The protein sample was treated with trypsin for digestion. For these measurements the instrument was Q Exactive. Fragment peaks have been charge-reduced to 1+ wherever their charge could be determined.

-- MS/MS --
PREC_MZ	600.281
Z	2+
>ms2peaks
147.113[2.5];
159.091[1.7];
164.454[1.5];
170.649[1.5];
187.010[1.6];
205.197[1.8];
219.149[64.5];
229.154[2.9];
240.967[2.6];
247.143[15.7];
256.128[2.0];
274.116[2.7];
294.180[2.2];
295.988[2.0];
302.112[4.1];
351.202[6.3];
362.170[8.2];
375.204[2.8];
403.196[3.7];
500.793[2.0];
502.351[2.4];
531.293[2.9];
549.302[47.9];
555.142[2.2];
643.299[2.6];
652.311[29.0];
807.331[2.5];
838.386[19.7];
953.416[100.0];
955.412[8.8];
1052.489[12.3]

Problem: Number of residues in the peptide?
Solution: The peptide has 10 residues.

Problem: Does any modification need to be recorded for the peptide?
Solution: No, there is none to report.

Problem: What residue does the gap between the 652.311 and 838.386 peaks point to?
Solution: Gap: 186.075 | Match: tryptophan (W) | Residue mass: 186.079

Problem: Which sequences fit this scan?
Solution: FVDWCPTGFK
Match confidence: 0.99

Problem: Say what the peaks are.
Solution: 147.113 = y1, 159.091 = immonium W, 219.149 = a2, 247.143 = b2, 256.128 = int(PTG), 274.116 = int(DW-CO), 294.180 = y2, 302.112 = int(DW), 351.202 = y3, 362.170 = b3, 403.196 = int(PTGF), 531.293 = y5-H2O, 549.302 = y5, 652.311 = y6, 838.386 = y7, 953.416 = y8, 1052.489 = y9

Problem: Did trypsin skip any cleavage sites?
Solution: There are none.

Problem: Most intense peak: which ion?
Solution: m/z 953.416: y8, the last 8 residues (DWCPTGFK), charge 1+.

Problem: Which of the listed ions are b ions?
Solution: b2 and b3.

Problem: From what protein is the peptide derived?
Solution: Tubulin alpha chain-like 3 (TUBAL3, A6NHL2), residues 350 to 359; the same sequence is also encoded elsewhere (other genes: 7).